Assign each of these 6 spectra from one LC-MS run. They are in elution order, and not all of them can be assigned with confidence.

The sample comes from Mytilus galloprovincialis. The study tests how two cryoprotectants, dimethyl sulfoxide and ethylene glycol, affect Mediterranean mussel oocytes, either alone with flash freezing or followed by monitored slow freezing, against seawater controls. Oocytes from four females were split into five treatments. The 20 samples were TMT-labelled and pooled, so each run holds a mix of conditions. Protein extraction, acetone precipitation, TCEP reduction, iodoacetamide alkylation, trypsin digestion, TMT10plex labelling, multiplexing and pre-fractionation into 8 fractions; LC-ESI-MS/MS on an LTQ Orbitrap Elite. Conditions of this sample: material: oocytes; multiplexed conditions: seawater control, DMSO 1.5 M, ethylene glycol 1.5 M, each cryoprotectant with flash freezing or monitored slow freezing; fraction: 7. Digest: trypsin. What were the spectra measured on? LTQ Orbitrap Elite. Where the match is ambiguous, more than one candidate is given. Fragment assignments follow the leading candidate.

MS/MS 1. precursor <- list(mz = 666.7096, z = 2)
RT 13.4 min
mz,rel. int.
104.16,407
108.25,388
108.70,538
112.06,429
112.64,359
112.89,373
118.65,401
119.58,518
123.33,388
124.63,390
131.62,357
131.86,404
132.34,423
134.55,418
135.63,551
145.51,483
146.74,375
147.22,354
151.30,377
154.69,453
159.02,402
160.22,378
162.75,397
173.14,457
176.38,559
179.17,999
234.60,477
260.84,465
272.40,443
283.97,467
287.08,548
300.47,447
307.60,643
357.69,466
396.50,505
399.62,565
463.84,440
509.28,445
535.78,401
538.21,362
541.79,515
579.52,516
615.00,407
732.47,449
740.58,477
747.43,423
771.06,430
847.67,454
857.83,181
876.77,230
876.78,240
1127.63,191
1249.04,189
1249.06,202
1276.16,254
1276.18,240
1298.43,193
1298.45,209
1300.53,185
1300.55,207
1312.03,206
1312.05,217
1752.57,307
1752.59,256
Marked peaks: no ion series assigned
First choice: unassigned

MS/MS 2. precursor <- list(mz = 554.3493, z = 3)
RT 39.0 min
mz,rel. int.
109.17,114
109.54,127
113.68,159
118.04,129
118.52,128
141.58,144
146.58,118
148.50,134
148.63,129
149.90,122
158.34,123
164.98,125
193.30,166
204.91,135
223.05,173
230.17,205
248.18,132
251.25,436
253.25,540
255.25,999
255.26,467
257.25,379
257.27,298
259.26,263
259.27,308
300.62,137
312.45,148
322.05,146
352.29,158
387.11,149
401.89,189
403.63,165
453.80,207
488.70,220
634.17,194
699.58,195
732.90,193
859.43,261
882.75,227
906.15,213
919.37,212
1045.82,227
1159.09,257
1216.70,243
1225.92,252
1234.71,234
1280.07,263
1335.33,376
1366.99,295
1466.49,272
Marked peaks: no ion series assigned
First choice: no confident match

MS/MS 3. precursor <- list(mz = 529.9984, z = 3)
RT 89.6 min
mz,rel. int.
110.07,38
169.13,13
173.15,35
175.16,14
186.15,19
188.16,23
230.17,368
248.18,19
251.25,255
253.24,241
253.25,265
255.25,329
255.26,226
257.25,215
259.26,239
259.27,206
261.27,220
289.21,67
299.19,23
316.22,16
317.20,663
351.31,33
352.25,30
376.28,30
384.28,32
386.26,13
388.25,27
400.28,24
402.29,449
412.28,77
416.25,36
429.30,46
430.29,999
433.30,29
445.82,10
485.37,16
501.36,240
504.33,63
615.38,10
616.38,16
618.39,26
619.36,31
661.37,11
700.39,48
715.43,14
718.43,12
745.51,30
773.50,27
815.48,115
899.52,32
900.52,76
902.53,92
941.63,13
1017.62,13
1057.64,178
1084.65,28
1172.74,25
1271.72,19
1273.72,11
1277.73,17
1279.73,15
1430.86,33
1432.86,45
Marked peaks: whole tag = 230.17 | y1+ = 376.28 | a1+ = 388.25 | b1+ = 416.25 | y2+ = 433.30 | y3+ = 504.33 | y4+ = 619.36 | y5+ = 718.43 | a2+ = 745.51 | b2+ = 773.50 | y6+ = 815.48 | b5+ = 1084.65 | y7+ = 1172.74
First choice: (tmt)-WK(tmt)PVDAGK(tmt)
Posterior probability: 90%
Modified residues: a TMT 6/10/11-plex tag on the N-terminus, a TMT 6/10/11-plex tag on K2 and a TMT 6/10/11-plex tag on K8; Elemental formula: C66[13C]12H125N14[15N]3O17; Source protein: C2H2-type domain-containing protein (MGAL_10B008483, A0A8B6CIH5); Stretches of unproven order: none

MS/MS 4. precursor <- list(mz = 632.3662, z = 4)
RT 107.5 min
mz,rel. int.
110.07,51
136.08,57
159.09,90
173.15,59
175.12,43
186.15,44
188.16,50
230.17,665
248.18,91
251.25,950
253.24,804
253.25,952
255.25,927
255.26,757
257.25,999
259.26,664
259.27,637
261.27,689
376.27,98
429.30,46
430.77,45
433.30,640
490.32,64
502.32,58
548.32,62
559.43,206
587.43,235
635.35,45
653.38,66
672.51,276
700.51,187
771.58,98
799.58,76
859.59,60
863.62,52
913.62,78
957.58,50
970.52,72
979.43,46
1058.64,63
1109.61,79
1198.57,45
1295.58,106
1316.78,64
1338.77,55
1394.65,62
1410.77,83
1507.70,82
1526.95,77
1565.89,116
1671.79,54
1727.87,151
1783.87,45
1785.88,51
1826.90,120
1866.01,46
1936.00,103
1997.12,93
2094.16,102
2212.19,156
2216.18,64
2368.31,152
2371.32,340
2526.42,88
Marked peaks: no ion series assigned
First choice: not identified

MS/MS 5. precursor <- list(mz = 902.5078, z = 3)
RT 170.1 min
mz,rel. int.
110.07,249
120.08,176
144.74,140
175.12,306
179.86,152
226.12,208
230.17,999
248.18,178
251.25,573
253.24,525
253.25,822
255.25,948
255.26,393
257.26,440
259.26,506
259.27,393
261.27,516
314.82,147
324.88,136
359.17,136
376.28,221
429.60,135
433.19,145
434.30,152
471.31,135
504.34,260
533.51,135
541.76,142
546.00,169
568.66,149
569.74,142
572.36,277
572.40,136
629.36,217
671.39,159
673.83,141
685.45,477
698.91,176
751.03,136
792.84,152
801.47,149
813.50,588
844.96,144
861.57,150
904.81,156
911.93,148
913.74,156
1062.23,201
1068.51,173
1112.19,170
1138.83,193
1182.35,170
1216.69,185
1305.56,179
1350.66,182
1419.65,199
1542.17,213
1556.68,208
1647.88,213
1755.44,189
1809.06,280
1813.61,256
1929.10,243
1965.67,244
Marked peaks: imm. F = 120.08 | whole tag = 230.17 | y1+ = 376.28 | b2+ = 471.31 | y3+ = 504.34 | b3+ = 572.36 | b4+ = 685.45 | b5+ = 813.50
First choice: (tmt)-QLTLQPQLGNADLNATFFGAK(tmt)
Posterior probability: 50%

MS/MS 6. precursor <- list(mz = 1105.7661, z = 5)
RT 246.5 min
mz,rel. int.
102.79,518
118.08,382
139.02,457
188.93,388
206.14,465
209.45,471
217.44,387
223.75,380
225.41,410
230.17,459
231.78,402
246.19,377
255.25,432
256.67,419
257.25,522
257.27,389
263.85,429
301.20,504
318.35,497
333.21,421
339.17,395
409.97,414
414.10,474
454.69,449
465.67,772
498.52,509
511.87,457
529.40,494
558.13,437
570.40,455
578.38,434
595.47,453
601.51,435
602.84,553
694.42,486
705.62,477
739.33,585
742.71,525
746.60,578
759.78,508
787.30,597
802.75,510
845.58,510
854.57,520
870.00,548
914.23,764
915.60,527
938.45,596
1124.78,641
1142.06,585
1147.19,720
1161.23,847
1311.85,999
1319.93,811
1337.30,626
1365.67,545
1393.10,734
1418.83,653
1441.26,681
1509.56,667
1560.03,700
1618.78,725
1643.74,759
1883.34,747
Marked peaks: no ion series assigned
First choice: not identified